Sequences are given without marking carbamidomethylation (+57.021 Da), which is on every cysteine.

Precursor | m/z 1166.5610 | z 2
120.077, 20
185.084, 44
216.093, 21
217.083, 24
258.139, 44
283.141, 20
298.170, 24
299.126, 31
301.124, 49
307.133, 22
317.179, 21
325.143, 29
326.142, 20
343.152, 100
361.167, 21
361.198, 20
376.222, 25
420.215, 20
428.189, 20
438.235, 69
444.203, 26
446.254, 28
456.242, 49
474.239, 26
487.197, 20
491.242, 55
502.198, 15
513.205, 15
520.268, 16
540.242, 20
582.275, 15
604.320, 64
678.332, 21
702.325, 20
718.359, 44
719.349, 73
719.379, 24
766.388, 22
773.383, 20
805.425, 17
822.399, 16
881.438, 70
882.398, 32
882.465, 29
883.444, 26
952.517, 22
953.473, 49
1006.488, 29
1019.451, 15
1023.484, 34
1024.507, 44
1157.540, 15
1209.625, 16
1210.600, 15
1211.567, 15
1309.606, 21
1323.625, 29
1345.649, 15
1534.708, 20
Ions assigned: y3 +TQK 376.222, y4 +D 491.242, y5 +L 604.320, y6 +N 718.359, y7 +Y 881.438, y9 +AA 1023.484, y11 +NW 1323.625, b4 361.167, b7 +LFG 678.332, b9 +SG 822.399, y2-NH3 258.139, y9-NH3 1006.488, b4-H2O 343.152, b5-H2O 456.242, p-NH3 2+ 1157.540, internal NLDT 444.203, imm F 120.077
Possible peptides:
#1 SATTLFGSGWNWAAYNLDTQK as its M+1 isotope | toss-up, 55%
#2 SATTLFGSGWNWVAYSLDTQK | long shot, 35%
Precursor neutral mass: 2331.107 Da (M+1 peak)

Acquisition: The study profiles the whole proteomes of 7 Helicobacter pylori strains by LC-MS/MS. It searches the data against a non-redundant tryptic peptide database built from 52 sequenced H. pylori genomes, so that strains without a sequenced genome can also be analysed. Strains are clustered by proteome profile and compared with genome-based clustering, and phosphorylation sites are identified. Conditions of this sample: organism: Helicobacter pylori. Digestion of the proteins employed trypsin.